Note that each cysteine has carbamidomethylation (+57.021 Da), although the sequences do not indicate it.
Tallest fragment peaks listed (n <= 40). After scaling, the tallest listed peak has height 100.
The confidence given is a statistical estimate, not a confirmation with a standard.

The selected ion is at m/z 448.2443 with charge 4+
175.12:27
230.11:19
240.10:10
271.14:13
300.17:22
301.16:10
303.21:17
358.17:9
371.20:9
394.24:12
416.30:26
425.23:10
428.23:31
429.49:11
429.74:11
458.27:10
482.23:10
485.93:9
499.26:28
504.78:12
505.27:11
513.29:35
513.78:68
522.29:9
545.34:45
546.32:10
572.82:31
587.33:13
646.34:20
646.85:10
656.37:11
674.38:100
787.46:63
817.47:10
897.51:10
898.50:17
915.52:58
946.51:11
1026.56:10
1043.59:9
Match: GK[GG]QAFTQQIEELKR
Certainty: 0.99
Runners-up: n/a
Mods: a diglycine remnant of ubiquitin on K2; Precursor mass error: -0.1 ppm; Bond coverage: 12 of 13; Observed mass: 1788.948 Da; Residues the ladder does not order: G1-K2
Fragment ions:
- 175.12: y1
- 230.11: TQ internal
- 300.17: b2
- 303.21: y2
- 358.17: TQQ internal
- 371.20: K[GG]Q internal
- 394.24: y6++
- 416.30: y3
- 428.23: b3
- 458.27: y7++
- 482.23: b4-NH3
- 499.26: b4
- 513.29: y8-H2O++
- 513.78: y8-NH3++
- 522.29: y8++
- 545.34: y4
- 572.82: y9++
- 646.34: y10++
- 656.37: y5-H2O
- 674.38: y5
- 787.46: y6
- 897.51: y7-H2O
- 898.50: y7-NH3
- 915.52: y7
- 1026.56: y8-NH3
- 1043.59: y8

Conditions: The sample originates from Mus musculus. The sample: material: tibialis anterior muscle (pooled); extract: diGly (K-ε-GG) ubiquitin remnant peptide enrichment. Enzymatic digestion was performed using trypsin. These are HCD spectra acquired on Orbitrap Fusion Lumos.